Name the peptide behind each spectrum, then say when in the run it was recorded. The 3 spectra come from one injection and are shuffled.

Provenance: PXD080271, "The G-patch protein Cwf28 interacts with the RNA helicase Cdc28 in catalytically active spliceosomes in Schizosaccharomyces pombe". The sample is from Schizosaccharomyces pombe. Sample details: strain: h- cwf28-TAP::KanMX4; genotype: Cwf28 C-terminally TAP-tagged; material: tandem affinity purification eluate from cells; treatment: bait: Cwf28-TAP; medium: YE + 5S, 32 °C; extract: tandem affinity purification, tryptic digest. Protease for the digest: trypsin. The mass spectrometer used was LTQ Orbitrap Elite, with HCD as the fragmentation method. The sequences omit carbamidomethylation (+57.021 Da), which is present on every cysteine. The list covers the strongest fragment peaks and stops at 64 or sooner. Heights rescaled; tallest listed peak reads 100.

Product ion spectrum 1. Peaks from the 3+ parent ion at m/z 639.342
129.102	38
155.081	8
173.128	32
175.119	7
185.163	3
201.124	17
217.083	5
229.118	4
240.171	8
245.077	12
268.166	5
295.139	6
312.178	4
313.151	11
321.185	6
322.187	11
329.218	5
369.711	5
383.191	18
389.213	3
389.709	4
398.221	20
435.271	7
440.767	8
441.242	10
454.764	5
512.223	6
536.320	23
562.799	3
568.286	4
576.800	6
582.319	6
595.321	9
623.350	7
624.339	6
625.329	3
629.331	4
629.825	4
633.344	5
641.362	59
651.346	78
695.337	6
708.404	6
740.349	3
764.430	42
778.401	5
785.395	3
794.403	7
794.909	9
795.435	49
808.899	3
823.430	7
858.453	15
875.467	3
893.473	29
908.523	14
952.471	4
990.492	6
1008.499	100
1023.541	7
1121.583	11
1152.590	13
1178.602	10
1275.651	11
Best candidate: SIKPSQPGIDEIDTLFR
Conf.: confident
Fragment assignments: 175.119 -> y1 | 322.187 -> y2 | 435.271 -> y3 | 536.320 -> y4 | 651.346 -> y5 | 764.430 -> y6 | 893.473 -> y7 | 1008.499 -> y8 | 1121.583 -> y9 | 1178.602 -> y10 | 1275.651 -> y11 | 794.403 -> y14(2+) | 858.453 -> y15(2+) | 201.124 -> b2 | 329.218 -> b3 | 641.362 -> b6 | 321.185 -> b6(2+) | 369.711 -> b7(2+) | 795.435 -> b8 | 398.221 -> b8(2+) | 908.523 -> b9 | 454.764 -> b9(2+) | 1023.541 -> b10 | 1152.590 -> b11 | 576.800 -> b11(2+) | 633.344 -> b12(2+) | 875.467 -> y7-18 | 990.492 -> y8-18 | 629.331 -> y11-18(2+) | 629.825 -> y11-17(2+) | 785.395 -> y14-18(2+) | 623.350 -> b6-18 | 624.339 -> b6-17 | 312.178 -> b6-18(2+) | 389.213 -> b8-18(2+) | 389.709 -> b8-17(2+) | 568.286 -> b11-17(2+) | 173.128 -> a2 | 155.081 -> int PG | 217.083 -> int DT | 229.118 -> int ID | 245.077 -> int DE | 268.166 -> int PGI | 295.139 -> int PSQ-18 | 313.151 -> int PSQ | 383.191 -> int PGID | 441.242 -> int KPSQ | 794.909 -> y14(2+) isotope
RT: 59.7 min

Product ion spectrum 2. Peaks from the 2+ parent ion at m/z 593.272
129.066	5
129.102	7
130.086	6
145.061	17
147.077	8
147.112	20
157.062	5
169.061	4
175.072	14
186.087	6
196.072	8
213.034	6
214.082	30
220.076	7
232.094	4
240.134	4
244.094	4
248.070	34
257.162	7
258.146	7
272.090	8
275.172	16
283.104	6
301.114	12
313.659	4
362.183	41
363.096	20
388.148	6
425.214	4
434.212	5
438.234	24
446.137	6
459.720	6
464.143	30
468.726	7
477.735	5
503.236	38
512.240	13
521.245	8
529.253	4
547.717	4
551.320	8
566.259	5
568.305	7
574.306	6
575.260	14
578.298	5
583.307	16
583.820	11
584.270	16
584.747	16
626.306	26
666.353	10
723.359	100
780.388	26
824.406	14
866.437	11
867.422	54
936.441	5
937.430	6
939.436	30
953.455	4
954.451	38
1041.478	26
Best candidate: GSSSSNN[+0.9840]LYQK
Conf.: fairly confident
Not ruled out: GSSSSN[+0.9840]NLYQK - doubtful
Same sequence; the site is what is uncertain.
Fragment assignments, assuming the first: 147.112 -> y1 | 275.172 -> y2 | 438.234 -> y3 | 551.320 -> y4 | 666.353 -> y5 | 780.388 -> y6 | 867.422 -> y7 | 434.212 -> y7(2+) | 954.451 -> y8 | 477.735 -> y8(2+) | 1041.478 -> y9 | 521.245 -> y9(2+) | 145.061 -> b2 | 232.094 -> b3 | 129.102 -> y1-18 | 130.086 -> y1-17 | 257.162 -> y2-18 | 258.146 -> y2-17 | 425.214 -> y7-18(2+) | 936.441 -> y8-18 | 937.430 -> y8-17 | 468.726 -> y8-18(2+) | 512.240 -> y9-18(2+) | 214.082 -> b3-18 | 301.114 -> b4-18 | 388.148 -> b5-18 | 584.270 -> p-18(2+) | 147.077 -> int SS-28 | 157.062 -> int SS-18 | 175.072 -> int SS
RT: 32.4 min

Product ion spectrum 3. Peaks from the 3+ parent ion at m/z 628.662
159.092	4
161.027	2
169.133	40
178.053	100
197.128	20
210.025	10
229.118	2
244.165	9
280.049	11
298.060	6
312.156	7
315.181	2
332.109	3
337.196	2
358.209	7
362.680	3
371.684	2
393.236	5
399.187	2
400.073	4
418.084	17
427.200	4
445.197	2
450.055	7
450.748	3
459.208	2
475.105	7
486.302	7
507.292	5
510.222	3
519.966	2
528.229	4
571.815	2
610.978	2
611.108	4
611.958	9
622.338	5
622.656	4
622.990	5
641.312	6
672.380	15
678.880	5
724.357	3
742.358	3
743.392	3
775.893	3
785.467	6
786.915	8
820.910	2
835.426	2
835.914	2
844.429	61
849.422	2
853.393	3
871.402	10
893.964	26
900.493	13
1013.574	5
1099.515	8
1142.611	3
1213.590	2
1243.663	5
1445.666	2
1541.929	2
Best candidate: PVDSELTELDIWKNPK
Conf.: confident
Fragment assignments: 244.165 -> y2 | 358.209 -> y3 | 486.302 -> y4 | 672.380 -> y5 | 785.467 -> y6 | 393.236 -> y6(2+) | 900.493 -> y7 | 450.748 -> y7(2+) | 1013.574 -> y8 | 507.292 -> y8(2+) | 1142.611 -> y9 | 571.815 -> y9(2+) | 1243.663 -> y10 | 622.338 -> y10(2+) | 678.880 -> y11(2+) | 786.915 -> y13(2+) | 844.429 -> y14(2+) | 893.964 -> y15(2+) | 197.128 -> b2 | 312.156 -> b3 | 399.187 -> b4 | 528.229 -> b5 | 641.312 -> b6 | 742.358 -> b7 | 871.402 -> b8 | 1099.515 -> b10 | 820.910 -> b14(2+) | 835.426 -> y14-18(2+) | 835.914 -> y14-17(2+) | 510.222 -> b5-18 | 724.357 -> b7-18 | 853.393 -> b8-18 | 169.133 -> a2 | 622.656 -> p-18(3+) | 622.990 -> p-17(3+) | 229.118 -> int LD | 315.181 -> int WK | 332.109 -> int DSE | 459.208 -> int TELD | 159.092 -> Imm-W
RT: 58.7 min